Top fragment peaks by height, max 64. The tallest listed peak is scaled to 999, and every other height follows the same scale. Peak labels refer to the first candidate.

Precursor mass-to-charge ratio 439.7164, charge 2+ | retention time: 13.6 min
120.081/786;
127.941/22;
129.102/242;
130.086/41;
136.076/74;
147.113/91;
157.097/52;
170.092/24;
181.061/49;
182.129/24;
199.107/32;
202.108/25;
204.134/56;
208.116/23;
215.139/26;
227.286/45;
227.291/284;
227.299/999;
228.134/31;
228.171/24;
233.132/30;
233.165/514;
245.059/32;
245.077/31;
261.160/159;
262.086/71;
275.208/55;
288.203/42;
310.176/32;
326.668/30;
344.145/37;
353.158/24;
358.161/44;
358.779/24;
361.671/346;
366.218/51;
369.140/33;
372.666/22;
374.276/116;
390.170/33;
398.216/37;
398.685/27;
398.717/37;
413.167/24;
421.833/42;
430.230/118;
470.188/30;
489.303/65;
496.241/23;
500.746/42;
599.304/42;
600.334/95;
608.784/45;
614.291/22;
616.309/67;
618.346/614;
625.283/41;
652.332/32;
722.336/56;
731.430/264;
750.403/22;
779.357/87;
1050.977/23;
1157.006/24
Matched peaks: 310.18 y(2); 496.24 y(4); 625.28 y(5); 722.34 y(6); 361.67 y(6)++; 779.36 y(7); 157.10 b(2); 353.16 y(6)-NH3++; 129.10 a(2); 136.08 Y immonium
Possible peptides:
* VGPEADKY (80%)

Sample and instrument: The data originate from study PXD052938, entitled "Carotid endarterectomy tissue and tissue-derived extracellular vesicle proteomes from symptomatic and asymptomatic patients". This one is from Homo sapiens. The protease here was trypsin. Setup: Orbitrap Exploris 480, HCD.